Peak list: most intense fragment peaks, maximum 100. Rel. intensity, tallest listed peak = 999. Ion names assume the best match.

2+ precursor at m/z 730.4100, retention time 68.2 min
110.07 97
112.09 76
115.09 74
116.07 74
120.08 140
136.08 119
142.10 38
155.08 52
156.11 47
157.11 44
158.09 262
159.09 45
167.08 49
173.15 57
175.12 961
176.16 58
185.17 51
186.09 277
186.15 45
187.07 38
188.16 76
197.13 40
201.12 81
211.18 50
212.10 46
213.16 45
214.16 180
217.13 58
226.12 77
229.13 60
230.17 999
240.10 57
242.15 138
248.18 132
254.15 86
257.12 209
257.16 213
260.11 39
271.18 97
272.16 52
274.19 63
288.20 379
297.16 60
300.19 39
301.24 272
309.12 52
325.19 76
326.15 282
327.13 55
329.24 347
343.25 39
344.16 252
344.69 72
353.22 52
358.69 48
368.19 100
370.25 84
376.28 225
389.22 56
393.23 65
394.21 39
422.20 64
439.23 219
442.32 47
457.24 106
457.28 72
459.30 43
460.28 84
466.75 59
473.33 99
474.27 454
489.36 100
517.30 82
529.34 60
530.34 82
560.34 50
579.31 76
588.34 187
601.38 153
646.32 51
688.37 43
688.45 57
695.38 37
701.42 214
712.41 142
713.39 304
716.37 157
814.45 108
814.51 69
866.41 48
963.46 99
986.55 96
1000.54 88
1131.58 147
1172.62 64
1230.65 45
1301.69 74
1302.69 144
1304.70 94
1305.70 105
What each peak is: 175.12 (y1 +R), 288.20 (y2 +I), 474.27 (y4 +GE), 646.32 (y6 +GD), 1000.54 (y10), 1131.58 (y11 +M), 329.24 (b1 +(tmt)-V), 460.28 (b2 +M), 517.30 (b3 +G), 588.34 (b4 +A), 701.42 (b5 +L), 814.51 (b6 +L), 986.55 (b8 +GD), 1172.62 (b10 +GE), 157.11 (y1-H2O), 158.09 (y1-NH3), 271.18 (y2-NH3), 457.24 (y4-NH3), 301.24 (a1), 560.34 (a4), 242.15 (GAL internal), 260.11 (MGA internal), 112.09 (immonium R-NH3), 230.17 (cleaved tag)
Candidate: (tmt)-VMGALLGDGEIR, probability 99%
Mods: a TMT 6/10/11-plex tag on the N-terminus | Chemical formula: C60[13C]4H111N16[15N]O19S | Calculated monoisotopic mass: 1458.8067 Da | Matched intensity: 43% | Source protein: D-3-phosphoglycerate dehydrogenase (Synpcc7942_1501, Q31N38) | Taxon: Synechococcus elongatus | Precursor neutral mass: 1458.805 Da | Order not shown by the fragments: G7-D8, G9-E10

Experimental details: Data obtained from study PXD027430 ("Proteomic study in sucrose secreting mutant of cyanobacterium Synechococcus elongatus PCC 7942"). The sample comes from Synechococcus elongatus PCC 7942 = FACHB-805. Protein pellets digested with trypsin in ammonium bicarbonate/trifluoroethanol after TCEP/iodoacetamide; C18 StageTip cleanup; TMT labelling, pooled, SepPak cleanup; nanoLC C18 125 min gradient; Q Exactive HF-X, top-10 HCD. Experimental condition: strain: PCC 7942. Digestion enzyme: trypsin.